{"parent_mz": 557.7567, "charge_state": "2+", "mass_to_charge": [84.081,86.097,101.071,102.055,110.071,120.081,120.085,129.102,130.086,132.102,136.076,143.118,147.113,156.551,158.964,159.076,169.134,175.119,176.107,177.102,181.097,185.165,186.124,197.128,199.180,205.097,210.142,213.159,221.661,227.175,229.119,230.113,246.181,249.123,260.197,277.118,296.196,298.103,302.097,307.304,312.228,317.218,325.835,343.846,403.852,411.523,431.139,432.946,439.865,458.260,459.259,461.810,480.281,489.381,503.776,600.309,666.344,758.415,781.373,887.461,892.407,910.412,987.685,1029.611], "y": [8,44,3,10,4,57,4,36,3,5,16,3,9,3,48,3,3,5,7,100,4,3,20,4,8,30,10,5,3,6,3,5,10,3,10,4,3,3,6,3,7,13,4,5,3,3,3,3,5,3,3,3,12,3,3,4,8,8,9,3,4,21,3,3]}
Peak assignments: 132.102: y1 +L, 260.197: y2 +K, 317.218: y3 +G, 480.281: y4 +Y, 666.344: y6 +AD, 781.373: y7 +D, 910.412: y8 +E, 205.097: b2 +GF, 892.407: y8-H2O, 177.102: a2, 186.124: internal-GK, 249.123: internal-FE-CO, 277.118: internal-FE, 302.097: internal-DAD, 431.139: internal-EDAD, 84.081: imm. K-NH3, 86.097: imm. L/I, 102.055: imm. E, 120.081: imm. F, 136.076: imm. Y
Leading candidate: GFEDADYGKL
Est. probability: 99%
Modified residues: none
Chemical formula: C50H71N11O18
Calculated monoisotopic mass: 1113.4979 Da
Backbone bonds with an ion: 7 of 9
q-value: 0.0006
From protein: Blue (Type 1) copper domain-containing protein (NVIE_029580, A0A060HUZ2)
Protein positions: 120-129
Measured neutral mass: 1113.499 Da
Cleavage: one end was not made by the enzyme
Order not shown by the fragments: G1-F2, A5-D6

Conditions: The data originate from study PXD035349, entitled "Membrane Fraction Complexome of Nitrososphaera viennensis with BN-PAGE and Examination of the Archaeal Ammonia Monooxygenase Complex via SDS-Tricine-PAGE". Sample source (organism): Nitrososphaera viennensis EN76. The study characterises the membrane protein complexes of the ammonia-oxidizing archaeon Nitrososphaera viennensis to determine the subunit composition of the ammonia monooxygenase (AMO) complex. Membrane proteins from bioreactor-grown cells were separated by blue native PAGE, and gel bands were analysed by proteomics. The main AMO band was further resolved by SDS-Tricine-PAGE, and an AmoC band was digested with trypsin, chymotrypsin or GluC to distinguish AmoC homologs. The sample: strain: EN76; material: membrane fraction; medium: freshwater medium with ammonium chloride and pyruvate; setting: continuous bioreactor culture; extract: n-dodecyl-beta-D-maltoside solubilised membrane proteins, gel bands. Enzymatic digestion was performed using trypsin. The instrument used was Q Exactive HF. The software merged each recognised isotope cluster into one peak at charge 1.